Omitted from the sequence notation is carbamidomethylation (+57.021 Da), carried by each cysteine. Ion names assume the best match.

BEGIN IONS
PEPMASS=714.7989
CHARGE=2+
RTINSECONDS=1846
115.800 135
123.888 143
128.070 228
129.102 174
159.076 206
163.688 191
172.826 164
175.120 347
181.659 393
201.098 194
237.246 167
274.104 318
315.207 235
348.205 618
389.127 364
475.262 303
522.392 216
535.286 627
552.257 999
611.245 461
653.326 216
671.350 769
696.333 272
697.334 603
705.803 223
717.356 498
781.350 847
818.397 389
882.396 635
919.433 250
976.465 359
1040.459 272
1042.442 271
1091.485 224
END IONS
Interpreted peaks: 175.120 y1, 611.245 y5, 781.350 y7, 882.396 y8, 1040.459 y10, 159.076 b2, 274.104 b3, 389.127 b4, 717.356 y7-CH4SO, 818.397 y8-CH4SO, 976.465 y10-CH4SO, 705.803 precursor-H2O^2+
Shortlist:
1) TGDDGTTGLSDM[+15.9949]SR (confidence 99%)
Theoretical neutral mass: 1427.5835 Da; Intensity explained: 40%; Bonds covered: 7 of 13; Protein match: Corrinoid adenosyltransferase (Rv1314c, P9WP99); Location: 12-25

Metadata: Organism: Mycobacterium tuberculosis H37Rv. Peptides were generated by digestion with trypsin. Mass spectrometer: Orbitrap Eclipse.